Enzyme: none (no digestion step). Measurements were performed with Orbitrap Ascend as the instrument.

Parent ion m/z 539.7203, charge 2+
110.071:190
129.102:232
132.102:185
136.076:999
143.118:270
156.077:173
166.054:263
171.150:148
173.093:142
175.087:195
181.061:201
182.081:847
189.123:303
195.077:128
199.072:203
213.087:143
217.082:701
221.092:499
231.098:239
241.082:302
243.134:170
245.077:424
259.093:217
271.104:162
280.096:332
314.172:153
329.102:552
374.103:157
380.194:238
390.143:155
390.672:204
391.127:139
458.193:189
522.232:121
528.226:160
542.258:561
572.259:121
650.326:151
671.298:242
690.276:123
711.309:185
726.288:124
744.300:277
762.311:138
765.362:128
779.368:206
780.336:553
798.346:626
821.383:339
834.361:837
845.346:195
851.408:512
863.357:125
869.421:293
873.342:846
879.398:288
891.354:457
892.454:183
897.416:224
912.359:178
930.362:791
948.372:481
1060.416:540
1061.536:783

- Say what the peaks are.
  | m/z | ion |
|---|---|
| 156.077 | y1 +H |
| 271.104 | y2 +D |
| 542.258 | y5 +SAI |
| 671.298 | y6 +E |
| 834.361 | y7 +Y |
| 245.077 | b2 +DE |
| 217.082 | a2 |
| 110.071 | imm(H) |
| 136.076 | imm(Y) |

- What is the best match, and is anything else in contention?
  DEYESAIDH
Match probability: 0.99
Other candidates: none in contention

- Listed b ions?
  b2.

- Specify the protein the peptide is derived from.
  Chaperone Ric-8B (RIC8B, Q9NVN3), residues 206 to 214.